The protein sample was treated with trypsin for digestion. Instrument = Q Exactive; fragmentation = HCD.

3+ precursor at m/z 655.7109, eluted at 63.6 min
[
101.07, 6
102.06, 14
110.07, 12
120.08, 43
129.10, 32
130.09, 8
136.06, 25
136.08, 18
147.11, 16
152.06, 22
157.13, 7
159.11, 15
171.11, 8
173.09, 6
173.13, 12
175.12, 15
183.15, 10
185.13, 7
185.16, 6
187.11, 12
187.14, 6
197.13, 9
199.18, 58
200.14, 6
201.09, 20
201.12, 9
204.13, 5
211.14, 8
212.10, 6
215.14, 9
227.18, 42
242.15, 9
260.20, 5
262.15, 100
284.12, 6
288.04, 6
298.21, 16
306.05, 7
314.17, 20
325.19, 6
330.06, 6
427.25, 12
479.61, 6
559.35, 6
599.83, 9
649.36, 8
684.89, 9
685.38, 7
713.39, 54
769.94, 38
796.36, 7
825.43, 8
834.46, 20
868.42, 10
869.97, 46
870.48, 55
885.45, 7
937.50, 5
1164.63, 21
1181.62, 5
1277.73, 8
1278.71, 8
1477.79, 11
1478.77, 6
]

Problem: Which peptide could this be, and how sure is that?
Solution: LLAEIGAVTLVSAPRPDSR
Estimated confidence: near certain

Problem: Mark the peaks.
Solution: 102.06 (Imm-E); 157.13 (int(LA-CO)); 159.11 (int(VS-CO)); 171.11 (int(IG)); 173.09 (int(AE-CO)); 173.13 (int(VT-CO)); 175.12 (y1+); 185.13 (int(LA)); 187.11 (int(VS)); 187.14 (int(TL-CO)); 197.13 (int(TL-H2O)); 199.18 (a2+); 201.09 (int(AE)); 201.12 (int(VT)); 215.14 (int(TL)); 227.18 (b2+); 242.15 (int(IGA)); 262.15 (y2+); 298.21 (b3+); 314.17 (int(LAE)); 427.25 (b4+); 599.83 (y11++); 649.36 (y12++); 684.89 (y13++); 713.39 (y14++); 769.94 (y15++); 834.46 (y16++); 868.42 (y8-NH3+); 869.97 (y17++); 870.48 (y17++ M+1); 885.45 (y8+); 1181.62 (y11-NH3+)